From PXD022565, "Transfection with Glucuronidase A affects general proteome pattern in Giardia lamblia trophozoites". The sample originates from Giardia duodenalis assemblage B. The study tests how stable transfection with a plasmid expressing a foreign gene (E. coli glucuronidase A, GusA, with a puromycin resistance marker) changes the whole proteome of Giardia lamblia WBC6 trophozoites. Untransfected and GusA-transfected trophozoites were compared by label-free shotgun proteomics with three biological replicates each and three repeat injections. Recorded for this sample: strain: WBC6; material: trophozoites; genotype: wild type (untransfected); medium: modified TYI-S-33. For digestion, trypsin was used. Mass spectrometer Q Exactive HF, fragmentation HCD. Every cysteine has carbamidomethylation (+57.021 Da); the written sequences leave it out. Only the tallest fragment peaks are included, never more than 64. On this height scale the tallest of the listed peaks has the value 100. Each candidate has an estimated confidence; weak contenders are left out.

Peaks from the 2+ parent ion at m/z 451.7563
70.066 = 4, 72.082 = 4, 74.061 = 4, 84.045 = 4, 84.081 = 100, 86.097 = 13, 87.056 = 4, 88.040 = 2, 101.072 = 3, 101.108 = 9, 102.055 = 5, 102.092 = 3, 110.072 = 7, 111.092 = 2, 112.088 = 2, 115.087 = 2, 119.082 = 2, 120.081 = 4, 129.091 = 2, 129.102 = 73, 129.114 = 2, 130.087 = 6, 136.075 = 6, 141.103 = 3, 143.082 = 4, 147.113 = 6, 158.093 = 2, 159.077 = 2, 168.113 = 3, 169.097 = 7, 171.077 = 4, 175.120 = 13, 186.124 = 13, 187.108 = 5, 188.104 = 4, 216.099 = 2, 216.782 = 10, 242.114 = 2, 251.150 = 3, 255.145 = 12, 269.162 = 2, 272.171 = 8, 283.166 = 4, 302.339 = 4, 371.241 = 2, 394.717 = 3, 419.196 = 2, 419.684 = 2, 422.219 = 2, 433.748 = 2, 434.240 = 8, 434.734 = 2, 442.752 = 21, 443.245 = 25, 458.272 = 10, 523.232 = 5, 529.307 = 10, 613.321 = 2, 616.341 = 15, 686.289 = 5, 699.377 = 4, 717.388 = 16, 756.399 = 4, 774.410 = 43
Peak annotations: 175.120: y1, 272.171: y2, 371.241: y3, 458.272: y4, 529.307: y5, 616.341: y6, 717.388: y7, 774.410: y8, 186.124: b2, 158.093: y1-NH3, 255.145: y2-NH3, 699.377: y7-H2O, 756.399: y8-H2O, 168.113: b2-H2O, 169.097: b2-NH3, 269.162: b3-H2O, 101.108: a1, 442.752: p-H2O++, 443.245: p-NH3++, 159.077: internal-GT, 187.108: internal-SV, 70.066: immonium P, 72.082: immonium V, 74.061: immonium T, 84.081: immonium K-NH3, 112.088: immonium R-NH3, 129.114: immonium R
Sequence: KGTSASVPR
Match confidence: 0.99
Other candidates: none
Formula: C37H67N13O13
Calculated mass: 901.4981 Da
Intensity explained: 61%
Bond coverage: 8 of 8
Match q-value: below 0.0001
Residues whose order the peaks leave open: none